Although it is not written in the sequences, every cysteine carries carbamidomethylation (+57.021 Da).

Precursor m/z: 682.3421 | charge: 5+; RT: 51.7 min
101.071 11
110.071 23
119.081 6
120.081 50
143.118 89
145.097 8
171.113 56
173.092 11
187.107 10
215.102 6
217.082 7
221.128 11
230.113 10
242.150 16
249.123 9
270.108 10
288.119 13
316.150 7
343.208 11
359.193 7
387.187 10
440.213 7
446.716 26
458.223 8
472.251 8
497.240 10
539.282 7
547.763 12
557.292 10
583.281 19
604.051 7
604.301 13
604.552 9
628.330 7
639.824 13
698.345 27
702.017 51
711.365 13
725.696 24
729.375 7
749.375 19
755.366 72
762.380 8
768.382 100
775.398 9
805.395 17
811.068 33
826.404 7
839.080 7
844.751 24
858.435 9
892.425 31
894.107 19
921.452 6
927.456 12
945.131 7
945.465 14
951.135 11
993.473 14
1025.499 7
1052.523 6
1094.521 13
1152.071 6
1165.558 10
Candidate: GLATDVATFTQGAAPGREDTGLLATTHGPEEAPR, very strong, 99%
Modifications: none
Mass error: -0.4 ppm
Matched intensity: 88%
Bond coverage: 22 of 33
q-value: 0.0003
From protein: Perilipin-4 (PLIN4, Q96Q06)
Location: 1115-1148
Species: Homo sapiens
Measured neutral mass: 3406.674 Da
Residues whose order the peaks leave open: G1-L2, T4-D5, P15-D19, T20-L22, P29-E30, A32-R34
Fragment assignments:
* 101.071 = imm. Q
* 110.071 = imm. H
* 120.081 = imm. F
* 143.118 = a2
* 145.097 = AT-CO internal
* 171.113 = b2
* 173.092 = AT internal
* 187.107 = DV-CO internal
* 215.102 = DV internal
* 217.082 = TD internal
* 221.128 = TF-CO internal
* 230.113 = TQ internal
* 242.150 = b3
* 249.123 = TF internal
* 270.108 = ATD-H2O internal
* 288.119 = ATD internal
* 316.150 = TDV internal
* 343.208 = y3
* 387.187 = ATDV internal
* 440.213 = b5-H2O
* 446.716 = y8(2+)
* 458.223 = b5
* 472.251 = y4
* 497.240 = y9(2+)
* 539.282 = b6-H2O
* 547.763 = y10(2+)
* 557.292 = b6
* 583.281 = y11(2+)
* 628.330 = b7
* 639.824 = y12(2+)
* 698.345 = y6
* 702.017 = y20(3+)
* 711.365 = b8-H2O
* 725.696 = y21(3+)
* 729.375 = b8
* 749.375 = y22(3+)
* 755.366 = y7
* 768.382 = y23(3+)
* 775.398 = y15(2+)
* 811.068 = y24(3+)
* 844.751 = y25(3+)
* 858.435 = b9-H2O
* 892.425 = y8
* 927.456 = y27(3+)
* 951.135 = y28(3+)
* 993.473 = y9
* 1052.523 = y20(2+)
* 1094.521 = y10
* 1152.071 = y23(2+)
* 1165.558 = y11

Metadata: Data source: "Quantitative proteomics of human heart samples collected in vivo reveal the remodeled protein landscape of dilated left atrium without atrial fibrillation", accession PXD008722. Taxon: Homo sapiens. Sample details: material: right atrium biopsy; clinical group: mitral valve regurgitation; fraction: 3. The peptides come from proteins digested with trypsin. The spectra come from Q Exactive, and fragmentation was by HCD.